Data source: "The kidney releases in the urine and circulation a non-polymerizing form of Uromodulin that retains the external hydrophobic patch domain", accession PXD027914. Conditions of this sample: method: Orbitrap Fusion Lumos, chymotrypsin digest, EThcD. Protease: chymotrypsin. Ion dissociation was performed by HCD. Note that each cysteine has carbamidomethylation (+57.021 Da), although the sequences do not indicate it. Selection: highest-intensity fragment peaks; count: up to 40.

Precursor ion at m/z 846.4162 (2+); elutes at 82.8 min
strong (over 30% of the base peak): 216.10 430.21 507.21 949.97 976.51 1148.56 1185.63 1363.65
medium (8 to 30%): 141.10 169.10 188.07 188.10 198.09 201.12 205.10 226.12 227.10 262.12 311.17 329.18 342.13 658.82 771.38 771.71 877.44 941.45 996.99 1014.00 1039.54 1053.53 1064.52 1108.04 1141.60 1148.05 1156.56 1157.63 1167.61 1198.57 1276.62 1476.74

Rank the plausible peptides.
- NTISQGDVRLTPEDF, probability 99%

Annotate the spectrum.
188.10 (a2); 198.09 (b2-H2O); 201.12 (int. IS); 216.10 (b2); 227.10 (int. PE); 311.17 (b3-H2O); 329.18 (b3); 342.13 (int. PED); 507.21 (y4); 877.44 (y7); 976.51 (y8); 1148.56 (y10); 1157.63 (a11); 1167.61 (b11-H2O); 1185.63 (b11); 1276.62 (y11); 1363.65 (y12); 1476.74 (y13)

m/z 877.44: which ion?
m/z 877.44 is labelled y7, which refers to the last 7 residues (RLTPEDF), charge 1+.

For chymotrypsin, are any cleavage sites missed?
No cut occurred after L10, so the count is 1.

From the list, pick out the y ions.
y4, y7, y8, y10, y11, y12 and y13.